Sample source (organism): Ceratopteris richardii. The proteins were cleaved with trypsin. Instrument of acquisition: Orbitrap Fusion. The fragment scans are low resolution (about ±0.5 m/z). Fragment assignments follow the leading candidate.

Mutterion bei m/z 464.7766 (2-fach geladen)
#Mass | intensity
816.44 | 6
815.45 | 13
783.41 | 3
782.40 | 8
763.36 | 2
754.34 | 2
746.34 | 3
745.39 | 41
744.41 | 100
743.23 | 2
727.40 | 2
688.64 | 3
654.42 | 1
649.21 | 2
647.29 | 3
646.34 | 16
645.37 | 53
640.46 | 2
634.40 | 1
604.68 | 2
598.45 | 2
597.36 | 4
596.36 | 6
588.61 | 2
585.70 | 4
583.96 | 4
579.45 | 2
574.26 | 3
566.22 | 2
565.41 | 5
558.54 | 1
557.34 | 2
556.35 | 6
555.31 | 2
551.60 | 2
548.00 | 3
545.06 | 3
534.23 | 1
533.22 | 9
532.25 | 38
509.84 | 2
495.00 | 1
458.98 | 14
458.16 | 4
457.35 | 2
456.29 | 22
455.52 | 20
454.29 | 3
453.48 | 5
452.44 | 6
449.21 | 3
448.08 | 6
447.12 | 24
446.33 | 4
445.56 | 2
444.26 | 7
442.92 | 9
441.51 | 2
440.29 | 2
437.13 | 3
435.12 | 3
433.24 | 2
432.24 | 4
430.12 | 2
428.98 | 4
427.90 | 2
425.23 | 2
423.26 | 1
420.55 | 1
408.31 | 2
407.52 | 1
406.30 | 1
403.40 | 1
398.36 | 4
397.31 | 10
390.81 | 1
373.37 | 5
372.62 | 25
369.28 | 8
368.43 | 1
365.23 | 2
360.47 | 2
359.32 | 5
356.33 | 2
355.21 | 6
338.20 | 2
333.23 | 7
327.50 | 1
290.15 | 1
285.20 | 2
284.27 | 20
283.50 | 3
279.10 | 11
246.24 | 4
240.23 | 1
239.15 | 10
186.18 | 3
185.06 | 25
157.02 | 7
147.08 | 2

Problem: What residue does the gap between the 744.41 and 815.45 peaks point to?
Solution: They sit 71.04 apart, and that matches alanine (A) (residue mass 71.04).

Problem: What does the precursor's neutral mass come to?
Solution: The value is 927.539 Da, the product of (m/z − 1.00728) and 2.

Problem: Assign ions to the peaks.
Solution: y3 (333.23); y5 (532.25); y6 (645.37); y7 (744.41); y7^2+ (372.62); y8 (815.45); b2 (185.06); b3 (284.27); b4 (397.31); b6 (596.36); b8 (782.40); y7-NH3 (727.40); a2 (157.02); a4 (369.28); precursor-H2O^2+ (455.52); b4 iso1 (398.36); y5 iso1 (533.22); y6 iso1 (646.34); y7 iso1 (745.39); b8 iso1 (783.41); y8 iso1 (816.44)

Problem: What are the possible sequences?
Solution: IAVLAQGEK, probability 99%